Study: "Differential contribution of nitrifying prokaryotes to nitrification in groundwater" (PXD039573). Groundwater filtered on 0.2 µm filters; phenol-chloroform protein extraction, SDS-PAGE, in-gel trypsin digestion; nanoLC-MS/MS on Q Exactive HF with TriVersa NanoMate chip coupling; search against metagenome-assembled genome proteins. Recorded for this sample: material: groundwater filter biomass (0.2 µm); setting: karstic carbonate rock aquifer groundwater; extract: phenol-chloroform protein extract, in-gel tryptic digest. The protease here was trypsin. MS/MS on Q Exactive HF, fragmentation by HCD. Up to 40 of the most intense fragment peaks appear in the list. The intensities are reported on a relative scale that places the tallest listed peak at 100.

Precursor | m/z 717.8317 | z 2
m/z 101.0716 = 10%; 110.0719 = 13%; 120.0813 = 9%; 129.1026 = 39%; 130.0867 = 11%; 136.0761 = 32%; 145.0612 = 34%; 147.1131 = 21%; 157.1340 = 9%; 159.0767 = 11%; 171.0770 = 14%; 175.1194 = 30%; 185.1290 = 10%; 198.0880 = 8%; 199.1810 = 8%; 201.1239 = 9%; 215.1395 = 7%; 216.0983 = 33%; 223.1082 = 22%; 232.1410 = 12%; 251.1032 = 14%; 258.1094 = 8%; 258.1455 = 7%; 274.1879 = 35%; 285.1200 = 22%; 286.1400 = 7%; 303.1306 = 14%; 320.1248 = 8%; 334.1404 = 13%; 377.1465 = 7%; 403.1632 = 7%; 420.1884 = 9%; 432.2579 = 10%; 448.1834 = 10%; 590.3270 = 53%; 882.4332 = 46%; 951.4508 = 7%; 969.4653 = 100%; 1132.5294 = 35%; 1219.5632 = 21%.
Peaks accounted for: -
Peptide call: not identified